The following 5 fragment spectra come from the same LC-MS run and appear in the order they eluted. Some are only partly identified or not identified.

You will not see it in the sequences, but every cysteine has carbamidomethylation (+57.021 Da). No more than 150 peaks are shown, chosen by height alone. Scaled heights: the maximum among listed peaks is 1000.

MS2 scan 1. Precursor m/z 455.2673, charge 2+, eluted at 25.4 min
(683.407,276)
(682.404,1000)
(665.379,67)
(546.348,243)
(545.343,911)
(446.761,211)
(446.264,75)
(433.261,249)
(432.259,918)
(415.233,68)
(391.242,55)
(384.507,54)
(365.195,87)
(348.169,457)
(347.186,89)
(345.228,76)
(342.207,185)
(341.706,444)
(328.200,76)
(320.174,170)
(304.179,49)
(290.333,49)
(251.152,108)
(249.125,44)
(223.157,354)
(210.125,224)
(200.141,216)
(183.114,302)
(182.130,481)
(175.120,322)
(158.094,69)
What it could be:
- QVHISGIR (confidence 99%)
Molecular formula: C39H68N14O11
Theoretical neutral mass: 908.5192 Da
Taxon: Mus musculus
Order taken from the database: G6-I7
Marked peaks: 158.094 (y1-NH3); 175.120 (y1); 200.141 (a2); 210.125 (b2-H2O); 223.157 (internal-HI-CO); 251.152 (internal-HI); 328.200 (y3-NH3); 341.706 (y6^2); 342.207 (y6^2 iso1); 345.228 (y3); 347.186 (b3-H2O); 348.169 (b3-NH3); 365.195 (b3); 391.242 (y7^2); 415.233 (y4-NH3); 432.259 (y4); 433.261 (y4 iso1); 446.264 (precursor-H2O^2); 446.761 (precursor-NH3^2); 545.343 (y5); 546.348 (y5 iso1); 665.379 (y6-NH3); 682.404 (y6); 683.407 (y6 iso1)

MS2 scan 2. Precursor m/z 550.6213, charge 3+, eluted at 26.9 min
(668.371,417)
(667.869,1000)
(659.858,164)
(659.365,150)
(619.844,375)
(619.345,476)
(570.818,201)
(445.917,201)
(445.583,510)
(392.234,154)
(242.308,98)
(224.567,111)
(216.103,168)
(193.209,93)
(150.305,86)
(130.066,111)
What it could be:
- WEPPKNDGGRPIQR (confidence 90%)
Molecular formula: C72H112N24O21
Theoretical neutral mass: 1648.8434 Da
Taxon: Mus musculus
Order taken from the database: W1-E2, K5-D7, G8-R14
Marked peaks: 392.234 (y7^2); 445.583 (y12^3); 445.917 (y12^3 iso1); 570.818 (y10^2); 619.345 (y11^2); 619.844 (y11^2 iso1); 659.365 (y12-NH3^2); 667.869 (y12^2); 668.371 (y12^2 iso1)

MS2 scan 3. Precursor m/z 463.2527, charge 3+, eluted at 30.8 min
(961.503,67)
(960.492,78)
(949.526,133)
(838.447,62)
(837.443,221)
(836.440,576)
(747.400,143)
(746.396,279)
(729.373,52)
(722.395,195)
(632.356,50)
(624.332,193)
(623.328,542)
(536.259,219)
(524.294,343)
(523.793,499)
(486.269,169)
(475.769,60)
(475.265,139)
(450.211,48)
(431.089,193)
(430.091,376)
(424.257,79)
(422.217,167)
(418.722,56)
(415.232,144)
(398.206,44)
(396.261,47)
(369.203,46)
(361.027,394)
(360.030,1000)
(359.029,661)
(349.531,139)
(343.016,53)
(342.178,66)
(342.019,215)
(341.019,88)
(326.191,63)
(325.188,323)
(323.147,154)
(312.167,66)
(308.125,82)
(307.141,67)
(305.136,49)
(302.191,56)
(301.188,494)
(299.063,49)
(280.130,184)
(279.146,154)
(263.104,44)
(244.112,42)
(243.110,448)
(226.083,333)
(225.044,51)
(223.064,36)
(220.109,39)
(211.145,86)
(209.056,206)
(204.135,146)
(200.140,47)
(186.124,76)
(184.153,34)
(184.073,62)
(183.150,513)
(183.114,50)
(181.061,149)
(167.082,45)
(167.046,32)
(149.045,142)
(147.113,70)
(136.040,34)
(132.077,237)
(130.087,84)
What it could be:
- NQVPINVHANPGK (confidence 99%)
Molecular formula: C60H98N20O18
Theoretical neutral mass: 1386.7368 Da
Taxon: Mus musculus
Order taken from the database: N1-Q2
Marked peaks: 130.087 (y1-NH3); 147.113 (y1); 186.124 (y2-H2O); 204.135 (y2); 226.083 (b2-NH3); 243.110 (b2); 244.112 (b2 iso1); 301.188 (y3); 302.191 (y3 iso1); 312.167 (y6^2); 323.147 (internal-HAN); 325.188 (internal-QVP); 326.191 (internal-QVP iso1); 342.178 (b3); 349.531 (y10^3); 398.206 (y4-NH3); 415.232 (y4); 418.722 (y8^2); 422.217 (internal-NVHA); 424.257 (internal-VPIN); 475.265 (y9^2); 475.769 (y9^2 iso1); 486.269 (y5); 523.793 (y10^2); 524.294 (y10^2 iso1); 623.328 (y6); 624.332 (y6 iso1); 632.356 (internal-PINVHA); 722.395 (y7); 836.440 (y8); 837.443 (y8 iso1); 838.447 (y8 iso2); 949.526 (y9)

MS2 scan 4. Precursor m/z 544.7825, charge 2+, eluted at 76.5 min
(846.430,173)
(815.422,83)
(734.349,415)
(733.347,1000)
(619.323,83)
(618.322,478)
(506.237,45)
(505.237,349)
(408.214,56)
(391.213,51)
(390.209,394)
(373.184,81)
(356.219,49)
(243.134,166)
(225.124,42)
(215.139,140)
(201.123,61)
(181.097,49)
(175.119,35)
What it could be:
- LEILDDSQR (confidence 40%)
- LIELDDSQR (confidence 35%)
Marked peaks, assuming the first: 175.119 (y1); 215.139 (a2); 225.124 (b2-H2O); 243.134 (b2); 356.219 (b3); 373.184 (y3-NH3); 390.209 (y3); 391.213 (y3 iso1); 505.237 (y4); 506.237 (y4 iso1); 733.347 (y6); 734.349 (y6 iso1); 846.430 (y7)

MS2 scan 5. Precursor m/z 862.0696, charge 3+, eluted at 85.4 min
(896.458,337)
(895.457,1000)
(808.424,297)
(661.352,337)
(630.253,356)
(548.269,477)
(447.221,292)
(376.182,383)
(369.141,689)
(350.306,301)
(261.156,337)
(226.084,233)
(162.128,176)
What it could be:
- EEQNFVVQNEINNMSFLTADNK (confidence 90%)
Molecular formula: C110H170N30O40S
Theoretical neutral mass: 2583.1911 Da
Taxon: Mus musculus
Order taken from the database: E1-M14, N21-K22
Marked peaks: 261.156 (y2); 369.141 (b3-H2O); 376.182 (y3); 447.221 (y4); 548.269 (y5); 630.253 (b5-H2O); 661.352 (y6); 808.424 (y7); 895.457 (y8); 896.458 (y8 iso1)

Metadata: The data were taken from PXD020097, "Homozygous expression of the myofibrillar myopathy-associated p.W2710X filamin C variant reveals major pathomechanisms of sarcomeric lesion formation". The origin of the sample is Mus musculus. Recorded for this sample: material: soleus muscle fiber sarcoplasm, laser-microdissected; extract: tryptic digest. Enzymatic digestion was performed using trypsin. The mass spectrometer used for acquisition was Q Exactive.